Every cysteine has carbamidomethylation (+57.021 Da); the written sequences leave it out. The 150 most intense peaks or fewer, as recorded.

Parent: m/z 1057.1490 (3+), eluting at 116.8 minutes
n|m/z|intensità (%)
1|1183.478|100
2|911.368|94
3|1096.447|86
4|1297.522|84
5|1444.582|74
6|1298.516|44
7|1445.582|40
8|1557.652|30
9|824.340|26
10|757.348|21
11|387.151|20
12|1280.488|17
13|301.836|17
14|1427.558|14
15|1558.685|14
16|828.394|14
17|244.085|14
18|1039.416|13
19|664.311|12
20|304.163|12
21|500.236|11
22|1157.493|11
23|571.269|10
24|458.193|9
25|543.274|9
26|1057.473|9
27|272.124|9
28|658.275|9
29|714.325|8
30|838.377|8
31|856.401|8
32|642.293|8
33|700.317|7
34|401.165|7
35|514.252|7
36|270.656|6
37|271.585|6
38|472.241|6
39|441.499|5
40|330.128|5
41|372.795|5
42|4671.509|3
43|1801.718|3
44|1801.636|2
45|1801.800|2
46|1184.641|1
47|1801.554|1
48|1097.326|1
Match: GDVDIAWAAEEIVDGALFNSGQSCCSIER [0.99]
Modified residues: only the fixed ones | Elemental formula: C133H205N37O49S2 | Calculated monoisotopic mass: 3168.4128 Da | Organism: Sordaria macrospora | Observed mass: 3168.425 Da | Residues the ladder does not order: G1-V3, A9-E11, I12-A16, C25-I27, E28-R29
Peak labels: 272.124 [b3]; 304.163 [y2]; 330.128 [internal DVD]; 387.151 [b4]; 401.165 [internal AAEE]; 472.241 [a5]; 500.236 [b5]; 543.274 [a6]; 571.269 [b6]; 664.311 [y5]; 757.348 [b7]; 824.340 [y6]; 828.394 [b8]; 911.368 [y7]; 1039.416 [y8]; 1096.447 [y9]; 1157.493 [b11]; 1183.478 [y10]; 1280.488 [y11-NH3]; 1297.522 [y11]; 1298.516 [y11 13C]; 1427.558 [y12-NH3]; 1444.582 [y12]; 1445.582 [y12 13C]; 1557.652 [y13]

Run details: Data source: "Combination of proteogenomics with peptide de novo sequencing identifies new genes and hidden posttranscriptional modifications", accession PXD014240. The sample was sourced from Sordaria macrospora. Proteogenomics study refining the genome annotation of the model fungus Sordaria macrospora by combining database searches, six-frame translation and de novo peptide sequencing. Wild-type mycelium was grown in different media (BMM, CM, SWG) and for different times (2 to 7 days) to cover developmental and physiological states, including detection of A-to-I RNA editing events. The sample: strain: R19027 (wild type); genotype: wild type; genome: PRJNA391581; material: mycelium; time: 7 days; medium: BMM liquid medium; method: trypsin digestion, pH 8. The sample was digested using trypsin.